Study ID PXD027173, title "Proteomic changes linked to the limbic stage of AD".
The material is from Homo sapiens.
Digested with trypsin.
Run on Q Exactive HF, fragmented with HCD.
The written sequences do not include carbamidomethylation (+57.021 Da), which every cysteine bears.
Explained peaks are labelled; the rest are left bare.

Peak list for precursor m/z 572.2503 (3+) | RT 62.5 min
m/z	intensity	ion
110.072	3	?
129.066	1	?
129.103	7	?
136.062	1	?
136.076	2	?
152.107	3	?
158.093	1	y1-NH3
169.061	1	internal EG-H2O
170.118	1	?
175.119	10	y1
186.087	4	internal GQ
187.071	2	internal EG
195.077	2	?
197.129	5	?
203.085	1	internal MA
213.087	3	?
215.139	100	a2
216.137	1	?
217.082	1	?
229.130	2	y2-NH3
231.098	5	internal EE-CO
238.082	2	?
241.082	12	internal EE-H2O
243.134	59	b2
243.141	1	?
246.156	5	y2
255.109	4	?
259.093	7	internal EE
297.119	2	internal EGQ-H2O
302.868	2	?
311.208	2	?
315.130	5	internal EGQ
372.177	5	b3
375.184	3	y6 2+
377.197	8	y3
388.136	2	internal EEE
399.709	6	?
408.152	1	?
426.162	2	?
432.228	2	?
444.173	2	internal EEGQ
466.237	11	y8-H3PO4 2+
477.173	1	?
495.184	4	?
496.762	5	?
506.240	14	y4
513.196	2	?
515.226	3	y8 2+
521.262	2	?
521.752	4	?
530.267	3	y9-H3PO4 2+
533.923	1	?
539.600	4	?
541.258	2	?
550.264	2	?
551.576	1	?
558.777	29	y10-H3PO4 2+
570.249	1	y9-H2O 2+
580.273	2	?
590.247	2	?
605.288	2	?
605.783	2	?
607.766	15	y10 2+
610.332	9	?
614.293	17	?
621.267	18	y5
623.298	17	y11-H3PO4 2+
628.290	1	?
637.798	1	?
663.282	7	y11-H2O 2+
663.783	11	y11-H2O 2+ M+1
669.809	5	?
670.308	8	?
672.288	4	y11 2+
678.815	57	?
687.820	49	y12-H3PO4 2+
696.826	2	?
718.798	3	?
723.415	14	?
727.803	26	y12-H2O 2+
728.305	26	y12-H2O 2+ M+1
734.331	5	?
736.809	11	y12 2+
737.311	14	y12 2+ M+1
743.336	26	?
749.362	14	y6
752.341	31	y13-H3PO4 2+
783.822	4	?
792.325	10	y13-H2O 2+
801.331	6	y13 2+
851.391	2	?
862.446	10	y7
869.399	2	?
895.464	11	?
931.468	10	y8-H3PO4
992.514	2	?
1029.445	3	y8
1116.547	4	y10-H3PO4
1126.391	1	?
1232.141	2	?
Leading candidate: LEEEGQS[Phospho]LKDEMAR [0.99]
Theoretical neutral mass: 1713.7281 Da
Cleavages seen: 12 of 13
Source protein: Glial fibrillary acidic protein (GFAP, P14136)
Precursor neutral mass: 1713.729 Da